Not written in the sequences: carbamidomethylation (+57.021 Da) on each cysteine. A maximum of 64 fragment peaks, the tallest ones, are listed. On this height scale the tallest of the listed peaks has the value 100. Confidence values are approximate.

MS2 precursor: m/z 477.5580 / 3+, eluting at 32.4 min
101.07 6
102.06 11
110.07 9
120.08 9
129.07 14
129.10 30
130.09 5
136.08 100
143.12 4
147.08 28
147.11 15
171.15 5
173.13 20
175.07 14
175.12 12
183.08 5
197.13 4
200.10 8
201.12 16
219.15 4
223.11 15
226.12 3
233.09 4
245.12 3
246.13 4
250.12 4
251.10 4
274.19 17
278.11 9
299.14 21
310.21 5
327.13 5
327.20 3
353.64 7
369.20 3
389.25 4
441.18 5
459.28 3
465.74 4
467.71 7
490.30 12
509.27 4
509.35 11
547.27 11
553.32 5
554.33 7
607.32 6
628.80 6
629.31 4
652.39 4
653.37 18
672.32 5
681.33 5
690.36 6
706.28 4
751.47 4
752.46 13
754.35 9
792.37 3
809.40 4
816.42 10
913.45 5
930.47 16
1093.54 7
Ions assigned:
147.11,y1 +K
389.25,y3 +NK
490.30,y4 +T
653.37,y5 +Y
816.42,y6 +Y
930.47,y7 +N
465.74,y7^2
1093.54,y8 +Y
547.27,y8^2
628.80,y9^2 +Y
672.32,y10^2 +S
175.07,b2 +SS
129.10,y1-H2O
130.09,y1-NH3
913.45,y7-NH3
147.08,a2
223.11,int SY-CO
233.09,int SY-H2O
250.12,int YN-CO
251.10,int SY
278.11,int YN
299.14,int YY-CO
327.13,int YY
441.18,int YYN
136.08,imm. Y
Possible peptides:
1. SSYYNYYTNKK (near certain)
Calculated mass: 1429.6514 Da; Intensity explained: 57%; Bond coverage: 9 of 10; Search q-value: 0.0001; Measured neutral mass: 1429.652 Da; Order not fixed by the main ion series: N9-K10

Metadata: The sample was digested using trypsin.